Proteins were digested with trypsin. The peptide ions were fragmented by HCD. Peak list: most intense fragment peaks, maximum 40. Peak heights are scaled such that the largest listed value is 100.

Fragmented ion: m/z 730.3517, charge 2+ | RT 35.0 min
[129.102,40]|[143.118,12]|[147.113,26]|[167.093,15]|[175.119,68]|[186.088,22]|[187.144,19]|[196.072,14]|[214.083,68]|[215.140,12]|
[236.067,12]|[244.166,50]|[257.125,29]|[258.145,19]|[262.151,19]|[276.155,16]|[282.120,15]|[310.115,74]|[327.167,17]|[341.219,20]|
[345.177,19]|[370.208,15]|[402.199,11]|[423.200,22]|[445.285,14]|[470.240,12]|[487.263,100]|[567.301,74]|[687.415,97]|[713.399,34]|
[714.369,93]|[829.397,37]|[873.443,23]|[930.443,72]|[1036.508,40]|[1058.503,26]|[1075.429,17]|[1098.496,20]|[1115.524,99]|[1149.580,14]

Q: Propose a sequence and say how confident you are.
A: [+43.0058]-STLGQTDFPAHSR
Match confidence: confident

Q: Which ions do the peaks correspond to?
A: y(1) 175.12, y(2) 262.15, y(5) 567.30, y(6) 714.37, y(7) 829.40, y(8) 930.44, y(9) 1058.50, y(10) 1115.52, b(3) 345.18, b(4) 402.20, y(10)-NH3 1098.50, b(2)-H2O 214.08, b(3)-H2O 327.17, int(GQ) 186.09, int(TL-CO) 187.14, int(TL) 215.14

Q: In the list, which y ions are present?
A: y1, y2, y5, y6, y7, y8, y9 and y10.

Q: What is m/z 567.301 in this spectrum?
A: m/z 567.301 is assigned as y(5), that is, the last 5 residues (PAHSR), charge 1+.